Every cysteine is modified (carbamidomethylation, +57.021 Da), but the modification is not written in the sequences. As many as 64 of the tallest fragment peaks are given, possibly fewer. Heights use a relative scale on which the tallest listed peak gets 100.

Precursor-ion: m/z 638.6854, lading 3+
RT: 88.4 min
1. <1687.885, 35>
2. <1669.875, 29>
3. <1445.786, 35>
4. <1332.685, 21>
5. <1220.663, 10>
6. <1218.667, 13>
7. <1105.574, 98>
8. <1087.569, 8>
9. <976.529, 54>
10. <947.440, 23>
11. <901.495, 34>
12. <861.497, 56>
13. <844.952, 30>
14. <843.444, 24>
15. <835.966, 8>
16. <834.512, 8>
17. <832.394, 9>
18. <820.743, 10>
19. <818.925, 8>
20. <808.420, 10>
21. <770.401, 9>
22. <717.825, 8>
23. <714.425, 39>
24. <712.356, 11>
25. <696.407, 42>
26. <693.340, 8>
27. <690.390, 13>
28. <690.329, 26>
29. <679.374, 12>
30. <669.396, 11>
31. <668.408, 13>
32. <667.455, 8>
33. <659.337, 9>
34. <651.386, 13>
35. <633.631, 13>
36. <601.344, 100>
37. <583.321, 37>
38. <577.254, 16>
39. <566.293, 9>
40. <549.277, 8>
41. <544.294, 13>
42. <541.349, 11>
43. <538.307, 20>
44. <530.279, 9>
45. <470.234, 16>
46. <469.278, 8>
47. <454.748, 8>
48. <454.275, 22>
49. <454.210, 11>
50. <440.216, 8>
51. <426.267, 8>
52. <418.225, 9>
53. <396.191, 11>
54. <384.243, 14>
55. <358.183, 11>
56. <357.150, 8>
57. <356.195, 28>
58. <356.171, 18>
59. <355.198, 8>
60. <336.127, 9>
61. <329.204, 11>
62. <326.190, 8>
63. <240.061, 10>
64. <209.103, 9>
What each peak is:
- internal-AH, 209.103
- internal-FAH, 356.171
- internal-QIN, 356.195
- y4, 454.275
- b5, 469.278
- y14^3, 544.294
- y5, 601.344
- a7, 668.408
- b7-17, 679.374
- b7, 696.407
- y6, 714.425
- y7, 861.497
- y8, 976.529
- y9-18, 1087.569
- y9, 1105.574
- y10, 1218.667
- y11, 1332.685
- y12, 1445.786
- y15-18, 1669.875
- y15, 1687.885
Possible peptides:
* LLGGQINLEDFIFAHVK	0.99
Modifications: none | Chemical formula: C90H140N22O24 | Mass error: -3.5 ppm | Backbone bonds with an ion: 11 of 16 | Order not fixed by the main ion series: G4-Q5, A14-K17

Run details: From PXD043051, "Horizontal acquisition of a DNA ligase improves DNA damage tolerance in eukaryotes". The sample is from Adineta vaga. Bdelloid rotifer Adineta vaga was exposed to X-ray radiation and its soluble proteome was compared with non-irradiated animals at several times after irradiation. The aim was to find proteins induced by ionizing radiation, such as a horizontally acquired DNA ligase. Recorded for this sample: material: whole animal soluble protein extract. For digestion, trypsin was used. Instrument used: timsTOF Pro.